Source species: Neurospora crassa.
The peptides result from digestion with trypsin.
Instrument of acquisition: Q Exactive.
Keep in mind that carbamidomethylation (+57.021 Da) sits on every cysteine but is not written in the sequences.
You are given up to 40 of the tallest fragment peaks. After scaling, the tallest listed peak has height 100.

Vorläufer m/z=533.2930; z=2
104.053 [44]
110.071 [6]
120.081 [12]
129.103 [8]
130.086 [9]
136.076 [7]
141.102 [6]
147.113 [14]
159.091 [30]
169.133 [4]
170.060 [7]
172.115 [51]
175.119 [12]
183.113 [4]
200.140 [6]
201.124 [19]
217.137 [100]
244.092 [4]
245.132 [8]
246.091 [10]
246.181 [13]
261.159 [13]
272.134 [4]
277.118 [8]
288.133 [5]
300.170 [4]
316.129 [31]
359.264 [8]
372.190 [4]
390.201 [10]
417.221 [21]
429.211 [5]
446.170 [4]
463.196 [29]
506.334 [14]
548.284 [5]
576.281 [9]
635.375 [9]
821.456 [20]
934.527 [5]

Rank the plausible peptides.
MLWEFLVK (0.99)

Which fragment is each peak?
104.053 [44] imm. M
110.071 [6] ?
120.081 [12] imm. F
129.103 [8] y1-H2O
130.086 [9] y1-NH3
136.076 [7] ?
141.102 [6] ?
147.113 [14] y1
159.091 [30] imm. W
169.133 [4] ?
170.060 [7] ?
172.115 [51] ?
175.119 [12] ?
183.113 [4] ?
200.140 [6] ?
201.124 [19] ?
217.137 [100] a2
244.092 [4] ?
245.132 [8] b2
246.091 [10] ?
246.181 [13] y2
261.159 [13] internal FL
272.134 [4] ?
277.118 [8] internal EF
288.133 [5] internal WE-CO
300.170 [4] internal LW
316.129 [31] internal WE
359.264 [8] y3
372.190 [4] internal EFL-H2O
390.201 [10] internal EFL
417.221 [21] ?
429.211 [5] internal LWE
446.170 [4] ?
463.196 [29] internal WEF
506.334 [14] y4
548.284 [5] ?
576.281 [9] internal LWEF
635.375 [9] y5
821.456 [20] y6
934.527 [5] ?